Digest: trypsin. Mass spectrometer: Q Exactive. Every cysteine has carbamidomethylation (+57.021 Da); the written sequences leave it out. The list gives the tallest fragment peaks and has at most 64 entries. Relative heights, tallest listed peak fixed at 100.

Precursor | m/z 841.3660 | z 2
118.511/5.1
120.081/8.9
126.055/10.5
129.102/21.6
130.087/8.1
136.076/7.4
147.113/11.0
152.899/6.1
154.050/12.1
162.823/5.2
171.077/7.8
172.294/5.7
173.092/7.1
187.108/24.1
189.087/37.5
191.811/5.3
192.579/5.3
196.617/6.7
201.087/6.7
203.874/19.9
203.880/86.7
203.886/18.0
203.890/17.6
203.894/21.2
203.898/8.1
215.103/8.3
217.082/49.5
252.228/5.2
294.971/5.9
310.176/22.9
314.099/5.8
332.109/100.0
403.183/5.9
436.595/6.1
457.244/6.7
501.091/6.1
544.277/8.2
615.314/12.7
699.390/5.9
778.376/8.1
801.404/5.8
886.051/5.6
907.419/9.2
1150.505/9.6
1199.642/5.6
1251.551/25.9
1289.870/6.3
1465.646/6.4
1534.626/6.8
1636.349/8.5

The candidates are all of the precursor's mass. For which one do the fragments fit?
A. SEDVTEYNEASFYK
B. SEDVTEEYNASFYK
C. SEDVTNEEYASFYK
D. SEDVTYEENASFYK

Candidate C: SEDVTNEEYASFYK. b and y ions matched: 10 for A, 10 for B, 12 for C and 10 for D.

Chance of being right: 99%
Ion assignments: {"y(1)": 147.11, "y(2)": 310.18, "y(3)": 457.24, "y(4)": 544.28, "y(5)": 615.31, "y(6)": 778.38, "y(7)": 907.42, "y(9)": 1150.51, "y(10)": 1251.55, "y(12)": 1465.65, "b(2)": 217.08, "b(3)": 332.11, "y(1)-H2O": 129.10, "y(1)-NH3": 130.09, "b(3)-H2O": 314.10, "a(2)": 189.09, "int. DV-CO": 187.11, "int. DV": 215.10, "imm F": 120.08, "imm Y": 136.08}